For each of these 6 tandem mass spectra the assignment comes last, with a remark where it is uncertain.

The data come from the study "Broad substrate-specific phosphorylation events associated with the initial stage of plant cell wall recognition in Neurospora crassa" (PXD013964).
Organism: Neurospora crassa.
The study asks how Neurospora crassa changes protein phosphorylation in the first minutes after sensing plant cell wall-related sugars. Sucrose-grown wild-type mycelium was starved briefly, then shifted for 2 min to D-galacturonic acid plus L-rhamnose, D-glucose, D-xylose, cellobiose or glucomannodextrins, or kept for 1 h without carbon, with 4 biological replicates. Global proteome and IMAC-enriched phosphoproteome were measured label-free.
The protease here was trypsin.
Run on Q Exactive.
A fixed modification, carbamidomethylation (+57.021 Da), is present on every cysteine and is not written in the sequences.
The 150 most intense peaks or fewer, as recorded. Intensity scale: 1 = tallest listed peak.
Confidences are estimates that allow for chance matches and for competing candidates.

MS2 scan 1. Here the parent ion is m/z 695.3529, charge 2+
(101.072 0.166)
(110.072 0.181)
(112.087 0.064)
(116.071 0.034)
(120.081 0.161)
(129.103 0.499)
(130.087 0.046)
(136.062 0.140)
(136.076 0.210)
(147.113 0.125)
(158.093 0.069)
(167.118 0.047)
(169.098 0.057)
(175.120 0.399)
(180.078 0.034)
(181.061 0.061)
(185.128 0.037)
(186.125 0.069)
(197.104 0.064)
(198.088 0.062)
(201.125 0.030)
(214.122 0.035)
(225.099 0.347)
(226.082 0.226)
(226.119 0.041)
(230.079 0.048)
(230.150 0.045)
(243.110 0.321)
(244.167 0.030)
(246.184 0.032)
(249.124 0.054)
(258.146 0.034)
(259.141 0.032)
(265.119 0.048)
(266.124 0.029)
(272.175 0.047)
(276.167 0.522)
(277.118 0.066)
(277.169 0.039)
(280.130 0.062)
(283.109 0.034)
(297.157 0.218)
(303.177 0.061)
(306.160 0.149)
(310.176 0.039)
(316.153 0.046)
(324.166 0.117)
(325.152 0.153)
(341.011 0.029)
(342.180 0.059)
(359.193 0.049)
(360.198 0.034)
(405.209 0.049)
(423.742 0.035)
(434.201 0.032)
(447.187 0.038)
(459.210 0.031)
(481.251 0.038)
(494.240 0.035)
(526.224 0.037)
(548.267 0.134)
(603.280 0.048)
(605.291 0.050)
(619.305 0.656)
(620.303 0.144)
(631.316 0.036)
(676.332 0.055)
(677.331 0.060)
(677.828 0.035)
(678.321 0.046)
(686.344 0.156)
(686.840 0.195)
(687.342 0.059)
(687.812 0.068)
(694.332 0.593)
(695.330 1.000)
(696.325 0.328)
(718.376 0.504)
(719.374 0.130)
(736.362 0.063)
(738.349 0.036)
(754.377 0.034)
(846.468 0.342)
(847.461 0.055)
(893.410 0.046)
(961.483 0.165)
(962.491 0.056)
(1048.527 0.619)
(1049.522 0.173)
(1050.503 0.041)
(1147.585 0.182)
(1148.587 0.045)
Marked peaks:
101.072,a1
112.087,imm R-17
158.093,y1-17
175.120,y1
225.099,b2-18
226.082,b2-17
243.110,b2
259.141,y2-17
276.167,y2
277.169,y2+i
324.166,b3-18
325.152,b3-17
342.180,b3
405.209,y3
423.742,y7^2
481.251,y8^2
526.224,b5-18
548.267,y4
619.305,y5
620.303,y5+i
631.316,y11^2
686.344,p-18^2
686.840,p-17^2
687.342,p-17^2+i
718.376,y6
719.374,y6+i
754.377,b7-17
846.468,y7
961.483,y8
962.491,y8+i
1048.527,y9
1049.522,y9+i
1147.585,y10
1148.587,y10+i
Sequence: QNVSDKVAE(+14.02)ETR
Confidence: high
Other possibilities: QNVSDKVAEE(+14.02)TR - very low
The peaks do not settle the modification site.
Mass error: +1.2 ppm | Share of listed intensity explained: 52% | Order taken from the database: none

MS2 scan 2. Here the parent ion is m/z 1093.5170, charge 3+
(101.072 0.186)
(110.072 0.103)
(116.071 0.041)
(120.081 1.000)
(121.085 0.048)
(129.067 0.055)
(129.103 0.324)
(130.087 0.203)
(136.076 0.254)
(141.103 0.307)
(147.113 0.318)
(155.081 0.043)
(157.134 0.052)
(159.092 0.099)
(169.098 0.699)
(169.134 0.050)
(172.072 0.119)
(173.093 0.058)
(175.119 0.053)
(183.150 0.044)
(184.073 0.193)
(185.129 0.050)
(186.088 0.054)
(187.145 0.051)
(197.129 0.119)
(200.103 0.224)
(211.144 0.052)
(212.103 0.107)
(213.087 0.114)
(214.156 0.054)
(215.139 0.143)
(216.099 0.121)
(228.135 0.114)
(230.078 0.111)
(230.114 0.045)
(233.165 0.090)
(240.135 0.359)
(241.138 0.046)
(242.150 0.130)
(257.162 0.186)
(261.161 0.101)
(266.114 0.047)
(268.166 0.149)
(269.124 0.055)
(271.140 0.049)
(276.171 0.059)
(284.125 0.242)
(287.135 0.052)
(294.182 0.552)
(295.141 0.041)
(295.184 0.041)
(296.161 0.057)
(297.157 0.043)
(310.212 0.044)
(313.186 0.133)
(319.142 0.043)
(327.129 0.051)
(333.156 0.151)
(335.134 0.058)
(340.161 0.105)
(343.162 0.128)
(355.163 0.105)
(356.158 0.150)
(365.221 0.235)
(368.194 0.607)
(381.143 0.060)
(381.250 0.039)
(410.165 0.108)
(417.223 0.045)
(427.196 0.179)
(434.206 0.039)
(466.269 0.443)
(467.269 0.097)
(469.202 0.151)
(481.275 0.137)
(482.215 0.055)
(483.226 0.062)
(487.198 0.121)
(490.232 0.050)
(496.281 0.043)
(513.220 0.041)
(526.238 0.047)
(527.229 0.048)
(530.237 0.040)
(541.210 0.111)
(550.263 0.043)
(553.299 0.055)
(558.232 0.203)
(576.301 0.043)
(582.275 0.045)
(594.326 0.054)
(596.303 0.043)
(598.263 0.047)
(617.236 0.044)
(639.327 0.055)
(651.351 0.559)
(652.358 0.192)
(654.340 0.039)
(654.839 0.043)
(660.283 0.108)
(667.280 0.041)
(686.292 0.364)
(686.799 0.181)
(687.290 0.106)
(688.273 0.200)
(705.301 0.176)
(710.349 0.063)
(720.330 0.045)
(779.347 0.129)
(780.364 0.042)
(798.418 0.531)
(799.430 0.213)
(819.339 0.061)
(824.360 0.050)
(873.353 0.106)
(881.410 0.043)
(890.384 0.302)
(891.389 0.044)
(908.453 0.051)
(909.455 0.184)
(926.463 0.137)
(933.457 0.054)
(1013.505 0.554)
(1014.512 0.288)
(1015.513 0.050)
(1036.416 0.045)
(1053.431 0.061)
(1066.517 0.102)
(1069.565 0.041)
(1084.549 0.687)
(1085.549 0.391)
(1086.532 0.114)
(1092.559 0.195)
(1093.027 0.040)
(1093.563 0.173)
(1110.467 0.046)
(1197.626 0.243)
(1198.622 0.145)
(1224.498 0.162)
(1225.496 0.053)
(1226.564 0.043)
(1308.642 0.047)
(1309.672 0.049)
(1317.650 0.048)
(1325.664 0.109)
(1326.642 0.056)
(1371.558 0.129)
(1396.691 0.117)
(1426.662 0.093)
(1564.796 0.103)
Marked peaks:
101.072,imm Q
120.081,imm F
121.085,imm F+i
129.103,y1-18
130.087,y1-17
136.076,imm Y
141.103,a2
147.113,y1
155.081,int TA-18
157.134,int LA-28
169.098,b2
172.072,int GN
173.093,int TA
185.129,int LA
186.088,int GQ
200.103,int AQ
212.103,int QT-18
213.087,int DP
214.156,int QL-28
216.099,int SQ
228.135,a3
230.078,int ND
230.114,int QT
233.165,int FI-28
240.135,int PAA
241.138,int PAA+i
242.150,int QL
261.161,int FI
269.124,int ASQ-18
271.140,int AAQ
276.171,y2-18
284.125,int DPA
287.135,int ASQ
294.182,y2
295.141,b4-18
295.184,y2+i
313.186,int AQL
319.142,int GNF
327.129,int NDP
333.156,int FGQ
335.134,int YGN
343.162,int IND
355.163,int DPAA
356.158,int PSGN
365.221,y3
368.194,int PAAQ
410.165,b5-17
427.196,b5
434.206,int ASQF
466.269,y4
467.269,y4+i
481.275,int PAAQL
487.198,int PSGNM
490.232,int FIND
530.237,a6
541.210,b6-17
558.232,b6
594.326,y5
651.351,y6
652.358,y6+i
654.340,y12-18^2
654.839,y12-17^2
688.273,b7-17
705.301,b7
798.418,y7
873.353,b9-17
890.384,b9
891.389,b9+i
908.453,y8-18
909.455,y8-17
926.463,y8
1013.505,y9
1014.512,y9+i
1015.513,y9+2i
1036.416,b10-17
1053.431,b10
1066.517,y10-18
1084.549,y10
1085.549,y10+i
1110.467,b11
1197.626,y11
1198.622,y11+i
1224.498,b12
1225.496,b12+i
1308.642,y12-17
1325.664,y12
1371.558,b13
1564.796,y15
Sequence: APSGNMFGQYGNFINDPAAQLASQFGQTAFK picked at isotope +1
Confidence: moderate
Other possibilities: APSGNMFGQYGNFIN(+0.98)DPAAQLASQFGQTAFK - very low
Deamidation and a 13C precursor both add about 1 Da.

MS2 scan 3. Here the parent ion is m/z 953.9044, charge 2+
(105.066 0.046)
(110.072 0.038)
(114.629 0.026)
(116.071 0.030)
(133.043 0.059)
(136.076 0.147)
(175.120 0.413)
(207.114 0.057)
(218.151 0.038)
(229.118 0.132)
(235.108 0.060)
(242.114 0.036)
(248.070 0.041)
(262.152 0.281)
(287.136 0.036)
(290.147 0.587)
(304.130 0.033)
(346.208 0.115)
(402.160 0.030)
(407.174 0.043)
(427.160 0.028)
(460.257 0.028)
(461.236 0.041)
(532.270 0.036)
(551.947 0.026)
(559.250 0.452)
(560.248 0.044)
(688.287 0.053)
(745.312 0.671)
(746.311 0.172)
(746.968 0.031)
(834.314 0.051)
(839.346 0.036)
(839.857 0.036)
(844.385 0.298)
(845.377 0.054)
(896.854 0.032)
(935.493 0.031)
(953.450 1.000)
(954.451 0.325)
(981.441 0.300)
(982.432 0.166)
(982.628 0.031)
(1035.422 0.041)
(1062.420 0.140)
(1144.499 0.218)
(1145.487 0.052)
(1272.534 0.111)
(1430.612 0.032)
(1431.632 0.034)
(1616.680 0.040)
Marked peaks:
110.072,imm H
133.043,imm C(cam)
136.076,imm Y
175.120,y1
207.114,int AY-28
229.118,b2
235.108,int AY
248.070,int SC
287.136,int GTGA
290.147,y2
559.250,y5
560.248,y5+i
688.287,y6
745.312,y7
746.311,y7+i
839.346,y16^2
844.385,y8
896.854,y17^2
981.441,y9
1062.420,b10
1144.499,y10
1430.612,y14
1616.680,b16
Sequence: IDSCGTGAYHVGEGPDDR picked at isotope +1
Confidence: very high
Share of listed intensity explained: 59% | Order taken from the database: S3-C4, G5-A8, G14-D16

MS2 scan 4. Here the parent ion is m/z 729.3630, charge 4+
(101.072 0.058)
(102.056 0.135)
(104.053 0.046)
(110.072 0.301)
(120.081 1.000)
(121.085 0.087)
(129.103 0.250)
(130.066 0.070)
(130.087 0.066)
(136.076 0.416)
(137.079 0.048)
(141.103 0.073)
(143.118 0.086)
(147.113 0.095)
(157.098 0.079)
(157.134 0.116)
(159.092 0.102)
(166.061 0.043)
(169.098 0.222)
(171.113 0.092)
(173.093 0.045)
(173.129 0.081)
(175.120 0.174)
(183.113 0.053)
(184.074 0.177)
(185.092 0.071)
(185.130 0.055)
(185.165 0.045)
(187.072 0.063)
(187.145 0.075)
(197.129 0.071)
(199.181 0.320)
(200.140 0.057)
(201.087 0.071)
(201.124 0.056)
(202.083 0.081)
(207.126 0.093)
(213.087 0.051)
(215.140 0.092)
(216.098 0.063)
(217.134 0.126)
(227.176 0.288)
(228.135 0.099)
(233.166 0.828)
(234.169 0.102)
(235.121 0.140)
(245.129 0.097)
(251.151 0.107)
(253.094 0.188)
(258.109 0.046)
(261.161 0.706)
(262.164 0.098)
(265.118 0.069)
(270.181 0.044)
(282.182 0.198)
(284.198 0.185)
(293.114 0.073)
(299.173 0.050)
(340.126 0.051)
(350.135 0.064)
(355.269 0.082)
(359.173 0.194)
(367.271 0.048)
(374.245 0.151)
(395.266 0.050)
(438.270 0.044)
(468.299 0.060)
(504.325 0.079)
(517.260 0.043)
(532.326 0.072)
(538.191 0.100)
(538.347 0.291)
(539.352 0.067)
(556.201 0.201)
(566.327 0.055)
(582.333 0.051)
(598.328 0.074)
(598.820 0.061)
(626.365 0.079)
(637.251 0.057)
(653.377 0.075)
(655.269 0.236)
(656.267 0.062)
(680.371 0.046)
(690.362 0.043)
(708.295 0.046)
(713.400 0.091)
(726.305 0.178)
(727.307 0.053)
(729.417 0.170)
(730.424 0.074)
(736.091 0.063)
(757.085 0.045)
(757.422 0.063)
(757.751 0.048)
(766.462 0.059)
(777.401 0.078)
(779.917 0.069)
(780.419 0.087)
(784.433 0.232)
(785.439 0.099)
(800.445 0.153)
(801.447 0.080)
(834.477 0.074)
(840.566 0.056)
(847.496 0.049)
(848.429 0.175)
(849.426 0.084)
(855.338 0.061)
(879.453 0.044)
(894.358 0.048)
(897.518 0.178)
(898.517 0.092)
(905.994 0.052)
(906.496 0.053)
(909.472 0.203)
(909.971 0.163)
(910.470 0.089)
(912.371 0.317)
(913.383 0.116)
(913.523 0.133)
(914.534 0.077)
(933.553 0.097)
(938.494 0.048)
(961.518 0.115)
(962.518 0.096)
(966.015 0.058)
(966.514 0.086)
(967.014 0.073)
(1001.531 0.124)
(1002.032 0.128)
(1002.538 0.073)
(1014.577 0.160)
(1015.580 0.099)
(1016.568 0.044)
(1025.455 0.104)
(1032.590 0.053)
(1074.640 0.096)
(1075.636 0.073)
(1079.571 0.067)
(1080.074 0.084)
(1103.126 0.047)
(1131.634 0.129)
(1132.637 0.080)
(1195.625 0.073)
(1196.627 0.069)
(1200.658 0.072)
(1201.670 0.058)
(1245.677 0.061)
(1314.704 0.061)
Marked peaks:
102.056,imm E
110.072,imm H
120.081,imm F
121.085,imm F+i
129.103,y1-18
130.087,y1-17
147.113,y1
159.092,imm W
253.094,b2
258.109,int AEG
284.198,int GLL
340.126,b3
359.173,int PFN
468.299,y4
538.191,b5-18
556.201,b5
582.333,y5
637.251,b6-18
655.269,b6
656.267,b6+i
708.295,b7-18
726.305,b7
727.307,b7+i
779.917,y13^2
780.419,y13^2+i
800.445,y7
801.447,y7+i
855.338,b8
894.358,b9-18
912.371,b9
913.523,y8
914.534,y8+i
1014.577,y9
1015.580,y9+i
1025.455,b10
1200.658,y10
1201.670,y10+i
1314.704,y11
Sequence: DHSSEVAEGLLTDPFNWTLAFNHALK picked at isotope +2
Confidence: very high
Share of listed intensity explained: 31% | Order taken from the database: D1-H2, S4-E5, L11-D13, P14-F15, A20-F21, H23-L25

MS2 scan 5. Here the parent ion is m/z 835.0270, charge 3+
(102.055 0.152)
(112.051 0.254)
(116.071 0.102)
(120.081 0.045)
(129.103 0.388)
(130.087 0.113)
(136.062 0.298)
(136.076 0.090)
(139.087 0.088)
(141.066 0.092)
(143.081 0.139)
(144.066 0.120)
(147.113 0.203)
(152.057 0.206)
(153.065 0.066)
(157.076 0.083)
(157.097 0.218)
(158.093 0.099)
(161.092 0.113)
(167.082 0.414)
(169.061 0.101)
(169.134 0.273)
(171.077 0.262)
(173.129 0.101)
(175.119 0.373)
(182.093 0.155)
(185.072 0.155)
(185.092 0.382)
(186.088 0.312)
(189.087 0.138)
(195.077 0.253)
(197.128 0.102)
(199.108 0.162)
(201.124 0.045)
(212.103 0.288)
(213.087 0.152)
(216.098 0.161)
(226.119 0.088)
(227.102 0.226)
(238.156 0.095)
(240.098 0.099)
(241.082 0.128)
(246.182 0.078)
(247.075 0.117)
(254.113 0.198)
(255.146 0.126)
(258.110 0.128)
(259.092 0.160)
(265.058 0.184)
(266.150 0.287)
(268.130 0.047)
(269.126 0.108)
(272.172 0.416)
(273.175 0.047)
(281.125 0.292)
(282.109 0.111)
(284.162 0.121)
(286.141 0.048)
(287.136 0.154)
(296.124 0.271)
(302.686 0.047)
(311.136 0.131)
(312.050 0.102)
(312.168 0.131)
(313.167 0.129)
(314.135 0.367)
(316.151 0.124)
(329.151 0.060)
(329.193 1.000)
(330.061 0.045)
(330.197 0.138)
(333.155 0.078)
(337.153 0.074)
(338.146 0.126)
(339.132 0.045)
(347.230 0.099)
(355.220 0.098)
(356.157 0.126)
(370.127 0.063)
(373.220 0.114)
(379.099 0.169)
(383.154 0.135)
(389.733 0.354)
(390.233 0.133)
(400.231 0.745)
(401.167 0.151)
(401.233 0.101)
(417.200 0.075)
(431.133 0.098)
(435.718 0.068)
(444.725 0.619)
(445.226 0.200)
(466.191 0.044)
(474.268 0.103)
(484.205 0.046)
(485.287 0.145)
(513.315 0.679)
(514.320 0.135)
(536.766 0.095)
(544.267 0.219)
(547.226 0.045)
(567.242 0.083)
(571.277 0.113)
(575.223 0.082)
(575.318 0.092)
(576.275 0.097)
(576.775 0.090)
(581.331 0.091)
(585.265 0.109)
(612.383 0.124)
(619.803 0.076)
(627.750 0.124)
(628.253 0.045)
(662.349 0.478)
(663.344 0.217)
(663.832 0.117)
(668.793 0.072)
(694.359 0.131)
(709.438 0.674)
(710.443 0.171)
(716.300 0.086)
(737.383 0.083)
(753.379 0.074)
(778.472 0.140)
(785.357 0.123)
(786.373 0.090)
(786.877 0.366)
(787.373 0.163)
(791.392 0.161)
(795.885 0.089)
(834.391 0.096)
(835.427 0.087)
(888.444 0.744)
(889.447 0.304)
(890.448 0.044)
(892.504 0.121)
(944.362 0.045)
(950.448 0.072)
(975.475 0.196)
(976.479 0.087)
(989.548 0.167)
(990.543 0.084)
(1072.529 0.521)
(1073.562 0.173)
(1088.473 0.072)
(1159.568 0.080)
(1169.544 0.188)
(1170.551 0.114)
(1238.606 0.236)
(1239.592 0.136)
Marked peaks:
102.055,imm E
158.093,a2
169.061,b2-17
175.119,y1
186.088,b2
255.146,y2-17
268.130,int TSP-18
269.126,b3-18
272.172,y2
273.175,y2+i
286.141,int TSP
287.136,b3
296.124,int SPE-18
314.135,int SPE
316.151,int SLD
356.157,b4-18
373.220,y3
401.167,int SPES
417.200,int TSLD
435.718,y8-18^2
444.725,y8^2
445.226,y8^2+i
474.268,y4
536.766,y10^2
571.277,y11-98^2
575.318,y5
619.803,y12-98^2
662.349,y6
668.793,y12^2
716.300,b7-17
791.392,y7
888.444,y8
889.447,y8+i
890.448,y8+2i
975.475,y9
976.479,y9+i
1072.529,y10
1238.606,y12-98
Sequence: ANTSLDMASSTSPS(+79.97)PSPESTTTPR picked at isotope +1
Confidence: moderate
Other possibilities: ANTSLDMASSTS(+79.97)PSPSPESTTTPR picked at isotope +1 - very low; ANTSLDMAS(+79.97)STSPSPSPESTTTPR picked at isotope +1 - very low
The peaks do not settle the modification site.

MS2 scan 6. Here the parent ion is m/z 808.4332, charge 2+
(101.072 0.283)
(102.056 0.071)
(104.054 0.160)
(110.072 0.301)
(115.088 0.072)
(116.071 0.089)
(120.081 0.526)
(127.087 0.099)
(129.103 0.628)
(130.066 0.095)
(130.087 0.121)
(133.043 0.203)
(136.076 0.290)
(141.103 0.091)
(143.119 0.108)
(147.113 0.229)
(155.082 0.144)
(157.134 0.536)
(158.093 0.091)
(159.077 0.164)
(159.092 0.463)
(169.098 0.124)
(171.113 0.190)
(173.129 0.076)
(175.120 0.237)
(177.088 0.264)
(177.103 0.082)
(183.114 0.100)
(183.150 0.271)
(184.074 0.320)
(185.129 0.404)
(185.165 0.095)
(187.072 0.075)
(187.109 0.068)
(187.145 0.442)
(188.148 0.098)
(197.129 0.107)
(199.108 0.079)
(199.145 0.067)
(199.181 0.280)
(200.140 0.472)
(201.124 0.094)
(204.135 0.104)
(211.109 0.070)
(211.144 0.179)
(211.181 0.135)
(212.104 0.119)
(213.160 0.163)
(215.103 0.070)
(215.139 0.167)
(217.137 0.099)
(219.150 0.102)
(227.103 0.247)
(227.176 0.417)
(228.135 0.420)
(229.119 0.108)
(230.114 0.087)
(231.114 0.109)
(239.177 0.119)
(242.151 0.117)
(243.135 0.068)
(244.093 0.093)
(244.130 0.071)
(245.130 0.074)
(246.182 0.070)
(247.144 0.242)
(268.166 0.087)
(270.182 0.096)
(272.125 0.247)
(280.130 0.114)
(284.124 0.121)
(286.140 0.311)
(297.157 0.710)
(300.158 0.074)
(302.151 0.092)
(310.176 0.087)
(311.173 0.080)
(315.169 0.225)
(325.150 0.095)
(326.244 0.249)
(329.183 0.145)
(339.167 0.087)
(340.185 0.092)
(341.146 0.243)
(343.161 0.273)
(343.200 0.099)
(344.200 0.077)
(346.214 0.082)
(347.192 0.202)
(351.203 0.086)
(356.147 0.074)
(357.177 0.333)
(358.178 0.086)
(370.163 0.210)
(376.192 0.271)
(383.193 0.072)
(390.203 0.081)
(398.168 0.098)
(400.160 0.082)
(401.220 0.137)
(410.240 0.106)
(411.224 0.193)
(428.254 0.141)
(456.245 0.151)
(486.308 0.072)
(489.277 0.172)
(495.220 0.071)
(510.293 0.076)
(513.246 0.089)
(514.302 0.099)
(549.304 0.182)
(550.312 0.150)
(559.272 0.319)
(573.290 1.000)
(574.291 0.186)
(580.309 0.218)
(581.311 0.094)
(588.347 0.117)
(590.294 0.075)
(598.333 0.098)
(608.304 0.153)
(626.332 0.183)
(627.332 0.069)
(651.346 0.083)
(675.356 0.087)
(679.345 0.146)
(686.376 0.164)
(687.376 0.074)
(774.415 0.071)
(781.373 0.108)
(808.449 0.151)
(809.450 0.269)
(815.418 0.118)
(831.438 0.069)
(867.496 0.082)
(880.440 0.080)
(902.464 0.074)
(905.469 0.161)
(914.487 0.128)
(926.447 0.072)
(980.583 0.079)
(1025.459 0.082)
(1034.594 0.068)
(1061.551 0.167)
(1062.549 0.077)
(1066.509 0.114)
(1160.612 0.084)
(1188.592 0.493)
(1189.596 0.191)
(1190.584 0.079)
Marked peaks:
102.056,imm E
120.081,imm F
129.103,y1-18
130.087,y1-17
147.113,y1
157.134,a2
185.129,b2
187.109,y2-17
204.135,y2
242.151,b3
272.125,int GDV
286.140,int LGD
329.183,y3-18
339.167,b4-18
340.185,int ELP
346.214,int VVF
347.192,y3
357.177,b4
358.178,b4+i
370.163,int PEE(+14.02)
428.254,a5
456.245,b5
573.290,y5
574.291,y5+i
679.345,y12-17^2
686.376,y6
687.376,y6+i
815.418,y7
914.487,y8
1061.551,y9
1062.549,y9+i
1160.612,y10
Sequence: ALGDVVFVELPEE(+14.02)GK
Confidence: high
Mass error: +0.8 ppm | Share of listed intensity explained: 28% | Order taken from the database: A1-L2, P11-E12